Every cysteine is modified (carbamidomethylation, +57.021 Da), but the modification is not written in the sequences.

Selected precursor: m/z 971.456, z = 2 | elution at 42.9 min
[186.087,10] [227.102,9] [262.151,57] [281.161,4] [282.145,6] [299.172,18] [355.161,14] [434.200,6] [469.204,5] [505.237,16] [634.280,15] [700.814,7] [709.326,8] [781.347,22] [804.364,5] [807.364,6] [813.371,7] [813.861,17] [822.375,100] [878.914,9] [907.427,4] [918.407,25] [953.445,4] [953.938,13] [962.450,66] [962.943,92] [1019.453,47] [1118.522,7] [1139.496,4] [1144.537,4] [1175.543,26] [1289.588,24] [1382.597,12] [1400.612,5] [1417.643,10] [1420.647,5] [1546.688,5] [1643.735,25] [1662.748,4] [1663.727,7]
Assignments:
mz,ion
186.087,b2
227.102,internal PE
262.151,y2
281.161,b3-H2O
282.145,b3-NH3
299.172,b3
355.161,internal PEQ
434.200,y4
469.204,internal PEQN
505.237,y5
634.280,y6
700.814,y13-NH3^2+
709.326,y13^2+
781.347,y7
807.364,b8-NH3
813.371,y15-H2O^2+
813.861,y15-NH3^2+
822.375,y15^2+
878.914,y16^2+
907.427,y17^2+
918.407,y8
962.450,prec-H2O^2+
962.943,prec-NH3^2+
1019.453,y9
1118.522,y10
1144.537,b11-NH3
1175.543,y11
1289.588,y12
1400.612,y13-NH3
1417.643,y13
1420.647,b13-NH3
1546.688,y14
1643.735,y15
1662.748,b16-H2O
1663.727,b16-NH3
Best match: QGLPEQNGVTHFEAGDSR [99%]
PTMs: none; Elemental formula: C81H124N26O30; Calculated monoisotopic mass: 1940.8977 Da; Measured neutral mass: 1940.897 Da; Stretches of unproven order: G15-D16, S17-R18

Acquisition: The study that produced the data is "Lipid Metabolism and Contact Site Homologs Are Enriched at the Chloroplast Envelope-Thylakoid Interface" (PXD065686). The biological material was derived from Lathyrus oleraceus. The study asks how lipids move from the chloroplast envelope to the thylakoid membrane, testing for direct membrane contacts. Pea chloroplast membranes were split into inner envelope and thylakoid fractions and then separated on continuous sucrose gradients. Serial gradient fractions were profiled by proteomics to find proteins enriched in an intermediate-density membrane population. Conditions of this sample: material: chloroplast membrane fraction; extract: sucrose gradient membrane fraction, in-gel tryptic digest. Proteolytic enzyme: trypsin. Measurements were performed with Orbitrap Eclipse as the instrument.